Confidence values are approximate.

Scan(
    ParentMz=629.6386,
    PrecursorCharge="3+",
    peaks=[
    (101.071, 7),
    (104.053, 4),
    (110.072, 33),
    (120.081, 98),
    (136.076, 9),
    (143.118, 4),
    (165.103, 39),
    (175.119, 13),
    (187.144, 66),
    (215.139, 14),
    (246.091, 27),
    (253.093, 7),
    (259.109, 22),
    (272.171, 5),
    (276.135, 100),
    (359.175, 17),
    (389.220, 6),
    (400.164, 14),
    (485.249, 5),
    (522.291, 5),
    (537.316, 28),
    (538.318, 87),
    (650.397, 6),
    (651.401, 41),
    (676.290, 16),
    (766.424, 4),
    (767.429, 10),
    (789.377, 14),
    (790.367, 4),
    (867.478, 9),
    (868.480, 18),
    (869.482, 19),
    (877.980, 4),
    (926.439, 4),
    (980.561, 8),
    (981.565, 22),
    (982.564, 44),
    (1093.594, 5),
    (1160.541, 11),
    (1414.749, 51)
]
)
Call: TLFDHISFHIEENER (confidence 90%)
Chemical formula: C84H123N23O27; Precursor mass error: -1.0 ppm; Intensity explained: 32%; Bonds covered: 6 of 14; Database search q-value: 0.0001; Protein's organism: Bacillus subtilis; Observed mass: 1885.894 Da
Assignments:
- imm. F, 120.081
- a2, 187.144
- imm. H, 110.072
- y5, 676.290
- y6, 789.377
- b2, 215.139
- FDH internal, 400.164
- y1, 175.119
- y9, 1160.541
- HISF internal, 485.249
- y7, 926.439

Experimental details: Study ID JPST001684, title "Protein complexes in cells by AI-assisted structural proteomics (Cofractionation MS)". The specimen is from Bacillus subtilis subsp. subtilis str. 168. Peptides were produced with trypsin as the protease. The spectra were recorded on Q Exactive.